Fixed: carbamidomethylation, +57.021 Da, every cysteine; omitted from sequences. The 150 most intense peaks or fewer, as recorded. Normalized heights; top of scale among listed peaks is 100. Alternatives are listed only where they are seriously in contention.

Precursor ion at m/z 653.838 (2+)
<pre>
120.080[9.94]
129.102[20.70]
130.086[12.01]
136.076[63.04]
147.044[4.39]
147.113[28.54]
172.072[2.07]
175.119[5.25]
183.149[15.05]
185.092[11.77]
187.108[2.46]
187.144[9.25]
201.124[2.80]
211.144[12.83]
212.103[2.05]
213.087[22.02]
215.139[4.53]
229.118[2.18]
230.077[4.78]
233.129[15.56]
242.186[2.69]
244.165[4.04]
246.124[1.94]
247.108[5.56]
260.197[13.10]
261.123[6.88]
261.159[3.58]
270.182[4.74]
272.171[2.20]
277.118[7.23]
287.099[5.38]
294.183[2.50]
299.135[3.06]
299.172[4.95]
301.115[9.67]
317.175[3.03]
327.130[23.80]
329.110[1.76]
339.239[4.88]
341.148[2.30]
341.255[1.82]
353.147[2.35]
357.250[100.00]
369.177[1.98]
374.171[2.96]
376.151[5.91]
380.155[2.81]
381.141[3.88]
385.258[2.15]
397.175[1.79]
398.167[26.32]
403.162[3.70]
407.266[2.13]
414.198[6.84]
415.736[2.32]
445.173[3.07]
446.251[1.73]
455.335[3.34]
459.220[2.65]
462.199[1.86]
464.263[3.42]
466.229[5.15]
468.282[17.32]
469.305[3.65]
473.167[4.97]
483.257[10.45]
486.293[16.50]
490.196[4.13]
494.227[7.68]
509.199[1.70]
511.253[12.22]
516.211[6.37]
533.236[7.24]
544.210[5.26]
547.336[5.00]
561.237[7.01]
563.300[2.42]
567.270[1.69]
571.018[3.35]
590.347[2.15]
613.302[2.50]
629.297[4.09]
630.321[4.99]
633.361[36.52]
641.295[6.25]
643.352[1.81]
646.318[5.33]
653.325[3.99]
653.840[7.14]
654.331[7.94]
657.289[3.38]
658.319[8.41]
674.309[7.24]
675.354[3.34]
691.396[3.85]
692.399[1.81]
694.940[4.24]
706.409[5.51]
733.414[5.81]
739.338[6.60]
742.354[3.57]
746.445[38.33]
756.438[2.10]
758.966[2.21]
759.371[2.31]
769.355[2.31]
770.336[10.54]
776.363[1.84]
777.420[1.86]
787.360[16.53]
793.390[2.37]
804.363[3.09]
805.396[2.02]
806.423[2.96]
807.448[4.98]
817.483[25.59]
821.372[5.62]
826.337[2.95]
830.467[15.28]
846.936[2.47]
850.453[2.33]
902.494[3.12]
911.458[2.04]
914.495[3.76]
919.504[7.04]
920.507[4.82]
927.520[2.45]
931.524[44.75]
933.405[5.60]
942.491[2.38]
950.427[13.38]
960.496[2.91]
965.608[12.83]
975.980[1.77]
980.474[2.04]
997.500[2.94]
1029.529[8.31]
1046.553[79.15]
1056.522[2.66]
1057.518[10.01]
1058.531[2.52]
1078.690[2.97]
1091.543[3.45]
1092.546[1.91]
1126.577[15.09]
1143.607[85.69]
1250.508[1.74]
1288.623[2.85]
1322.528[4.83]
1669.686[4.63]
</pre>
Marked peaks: 147.113 (y1 +K), 260.197 (y2 +L), 357.250 (y3 +P), 486.293 (y4 +E), 633.361 (y5 +F), 746.445 (y6 +L), 817.483 (y7 +A), 931.524 (y8 +N), 1046.553 (y9 +D), 1143.607 (y10 +P), 261.123 (b2 +YP), 376.151 (b3 +D), 490.196 (b4 +N), 674.309 (b6 +AL), 950.427 (b8 +FE), 129.102 (y1-H2O), 130.086 (y1-NH3), 242.186 (y2-H2O), 339.239 (y3-H2O), 468.282 (y4-H2O), 914.495 (y8-NH3), 1029.529 (y9-NH3), 1126.577 (y10-NH3), 563.300 (y10-H2O 2+), 473.167 (b4-NH3), 544.210 (b5-NH3), 657.289 (b6-NH3), 804.363 (b7-NH3), 933.405 (b8-NH3), 233.129 (a2), 462.199 (a4), 646.318 (a6), 653.840 (precursor 2+), 183.149 (int. PL-CO), 185.092 (int. PD-CO), 211.144 (int. PL), 213.087 (int. PD), 230.077 (int. DN), 261.159 (int. LF), 277.118 (int. FE), 299.172 (int. NAL), 301.115 (int. DNA), 327.130 (int. PDN), 374.171 (int. FEP), 398.167 (int. PDNA), 414.198 (int. DNAL), 511.253 (int. PDNAL), 658.319 (int. PDNALF), 120.080 (immonium F), 136.076 (immonium Y)
Assignment: YPDNALFEPLK
Certainty: confident
PTMs: none; Formula: C62H91N13O18; Theoretical neutral mass: 1305.6605 Da; Share of listed intensity explained: 69%; Cleavages seen: 10 of 10; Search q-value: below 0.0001; Precursor neutral mass: 1305.661 Da
Further peaks fit a co-eluting peptide: QYQDEEEFDRYPSPPWFKPR/4 at m/z 654.31, with 175.119 (y1), 272.171 (y2), 547.336 (y4), 733.414 (y5), 830.467 (y6), 927.520 (y7)

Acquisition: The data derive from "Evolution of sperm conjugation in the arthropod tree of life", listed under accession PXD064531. Sample details: organism: Cuerna striata; material: spermatostyles (pooled from several males); extract: SDS-PAGE gel slice, in-gel tryptic digest; fraction: gel slice 4. The peptides result from digestion with trypsin. The peptides were measured on Orbitrap Fusion Lumos.